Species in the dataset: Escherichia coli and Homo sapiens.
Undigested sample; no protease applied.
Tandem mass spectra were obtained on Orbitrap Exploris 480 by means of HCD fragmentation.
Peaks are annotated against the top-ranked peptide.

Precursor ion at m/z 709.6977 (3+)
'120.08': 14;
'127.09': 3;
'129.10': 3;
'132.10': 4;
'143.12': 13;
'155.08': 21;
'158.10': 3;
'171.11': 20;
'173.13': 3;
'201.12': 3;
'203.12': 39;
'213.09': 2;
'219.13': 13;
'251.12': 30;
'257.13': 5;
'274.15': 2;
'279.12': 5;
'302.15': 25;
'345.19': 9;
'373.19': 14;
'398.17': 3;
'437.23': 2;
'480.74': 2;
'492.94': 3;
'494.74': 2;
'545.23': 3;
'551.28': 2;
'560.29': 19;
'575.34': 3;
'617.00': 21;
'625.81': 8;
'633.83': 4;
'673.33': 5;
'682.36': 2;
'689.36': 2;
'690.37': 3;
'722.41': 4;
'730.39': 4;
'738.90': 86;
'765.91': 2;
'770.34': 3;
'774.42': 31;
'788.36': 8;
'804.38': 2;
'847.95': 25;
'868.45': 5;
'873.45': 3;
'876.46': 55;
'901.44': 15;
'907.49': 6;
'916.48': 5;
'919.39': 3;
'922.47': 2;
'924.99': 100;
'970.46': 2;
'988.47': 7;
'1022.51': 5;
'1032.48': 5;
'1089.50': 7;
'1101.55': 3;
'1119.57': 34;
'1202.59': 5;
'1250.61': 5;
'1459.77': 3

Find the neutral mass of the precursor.
From (m/z − 1.00728) × 3 we get 2126.071 Da.

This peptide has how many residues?
The peptide has 19 residues.

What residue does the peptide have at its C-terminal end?
Residue: leucine or isoleucine (L/I).

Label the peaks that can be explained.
{"120.08": "imm. F", "127.09": "int PG-CO", "132.10": "y1", "155.08": "int PG", "251.12": "a2", "279.12": "b2", "302.15": "int PGF", "373.19": "int PGFA", "617.00": "y17^3+", "633.83": "y11^2+", "690.37": "y12^2+", "730.39": "y13-NH3^2+", "738.90": "y13^2+", "765.91": "y14-NH3^2+", "774.42": "y14^2+", "847.95": "y15^2+", "876.46": "y16^2+", "916.48": "y17-NH3^2+", "922.47": "y8", "924.99": "y17^2+", "1459.77": "y13-NH3"}

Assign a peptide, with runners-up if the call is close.
FMPGFAPLTSRGSQQYRAL, confident